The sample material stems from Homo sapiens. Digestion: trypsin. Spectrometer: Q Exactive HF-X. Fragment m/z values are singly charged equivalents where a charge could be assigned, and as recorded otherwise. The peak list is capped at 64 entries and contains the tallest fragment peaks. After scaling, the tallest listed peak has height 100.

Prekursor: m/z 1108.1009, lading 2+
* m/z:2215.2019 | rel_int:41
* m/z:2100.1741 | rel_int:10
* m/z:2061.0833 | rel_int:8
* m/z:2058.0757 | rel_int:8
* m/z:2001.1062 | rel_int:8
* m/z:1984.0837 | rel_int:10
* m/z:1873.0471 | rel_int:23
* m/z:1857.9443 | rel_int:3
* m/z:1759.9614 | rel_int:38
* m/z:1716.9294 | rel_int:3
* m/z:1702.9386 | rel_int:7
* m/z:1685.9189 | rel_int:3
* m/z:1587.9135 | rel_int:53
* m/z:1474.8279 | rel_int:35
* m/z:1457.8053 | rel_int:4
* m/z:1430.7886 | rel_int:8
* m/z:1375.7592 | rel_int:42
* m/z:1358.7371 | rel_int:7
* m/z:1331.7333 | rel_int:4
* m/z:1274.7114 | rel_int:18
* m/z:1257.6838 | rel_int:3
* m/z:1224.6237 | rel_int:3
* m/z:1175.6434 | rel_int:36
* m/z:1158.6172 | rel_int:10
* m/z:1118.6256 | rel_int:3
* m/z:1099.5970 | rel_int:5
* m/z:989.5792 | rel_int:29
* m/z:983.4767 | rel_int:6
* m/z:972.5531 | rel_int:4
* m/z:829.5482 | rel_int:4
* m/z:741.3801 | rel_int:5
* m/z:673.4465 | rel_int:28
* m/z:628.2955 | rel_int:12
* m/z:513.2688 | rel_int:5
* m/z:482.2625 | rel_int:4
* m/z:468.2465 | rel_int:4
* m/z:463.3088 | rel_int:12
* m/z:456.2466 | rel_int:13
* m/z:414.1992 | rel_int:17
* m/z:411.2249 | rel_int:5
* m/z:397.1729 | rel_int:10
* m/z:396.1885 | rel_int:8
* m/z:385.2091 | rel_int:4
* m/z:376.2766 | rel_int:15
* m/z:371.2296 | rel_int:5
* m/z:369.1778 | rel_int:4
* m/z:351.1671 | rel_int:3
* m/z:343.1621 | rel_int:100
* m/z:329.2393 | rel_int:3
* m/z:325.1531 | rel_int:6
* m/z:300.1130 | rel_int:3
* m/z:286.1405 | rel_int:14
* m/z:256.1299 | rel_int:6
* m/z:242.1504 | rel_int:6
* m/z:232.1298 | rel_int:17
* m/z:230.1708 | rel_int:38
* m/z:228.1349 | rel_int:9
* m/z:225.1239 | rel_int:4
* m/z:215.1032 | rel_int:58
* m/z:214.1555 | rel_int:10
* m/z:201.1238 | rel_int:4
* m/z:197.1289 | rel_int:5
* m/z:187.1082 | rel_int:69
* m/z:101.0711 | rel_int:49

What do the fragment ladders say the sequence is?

The uncharged mass of the precursor at m/z 1108.1009 (2+) is 2214.187 Da.

y series, C-terminal end first, starting from the mass of water plus a proton (19.018):
y1 376.2766: +357.2588 = K(+229.16)
y2 463.3088: +87.0322 = S
y4 673.4465: +210.1377 = a gap consistent with L/I + P
y5 829.5482: +156.1017 = R
y6 989.5792: +160.0310 = C(+57.02)
y7 1118.6256: +129.0464 = E
y8 1175.6434: +57.0178 = G
y9 1274.7114: +99.0680 = V
y10 1375.7592: +101.0478 = T
y11 1474.8279: +99.0687 = V
y12 1587.9135: +113.0856 = L/I
y13 1702.9386: +115.0251 = D
y14 1759.9614: +57.0228 = G
y15 1873.0471: +113.0857 = L/I
y16 2001.1062: +128.0591 = Q
y17 2100.1741: +99.0679 = V
Last y ion to whole peptide (MH+): 115.02 = D

Reading from the N-terminal end, the b series starts at a proton (1.007):
b2 215.1032: +214.0959 = a gap consistent with D + V
b3 343.1621: +128.0589 = Q
b4 456.2466: +113.0845 = L/I
b5 513.2688: +57.0222 = G
b6 628.2955: +115.0267 = D
b7 741.3801: +113.0846 = L/I

Sequence with mass gaps: DVQLGDLVTVGEC[Carbamidomethyl]R<210.1377>SK[TMT6plex]. L is written for L/I.

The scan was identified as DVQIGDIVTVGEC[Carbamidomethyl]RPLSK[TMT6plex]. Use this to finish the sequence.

PL weighs 210.137, for the gap of 210.1377.
The peptide's calculated mass is 2214.188 Da.

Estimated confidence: 99%
Peak labels: 101.0711: Q immonium | 187.1082: a2 | 201.1238: int. VT | 214.1555: int. QI-28 | 215.1032: b2 | 228.1349: int. VQ | 230.1708: whole tag | 242.1504: int. QI | 286.1405: int. IGD | 325.1531: b3-18 | 343.1621: b3 | 376.2766: y1 | 385.2091: int. GDIV | 414.1992: int. QIGD | 456.2466: b4 | 463.3088: y2 | 513.2688: b5 | 628.2955: b6 | 673.4465: y4 | 741.3801: b7 | 829.5482: y5 | 972.5531: y6-17 | 989.5792: y6 | 1099.5970: precursor-17^2 | 1118.6256: y7 | 1158.6172: y8-17 | 1175.6434: y8 | 1257.6838: y9-17 | 1274.7114: y9 | 1358.7371: y10-17 | 1375.7592: y10 | 1457.8053: y11-17 | 1474.8279: y11 | 1587.9135: y12 | 1685.9189: y13-17 | 1702.9386: y13 | 1759.9614: y14 | 1873.0471: y15 | 1984.0837: y16-17 | 2001.1062: y16 | 2100.1741: y17 | 2215.2019: precursor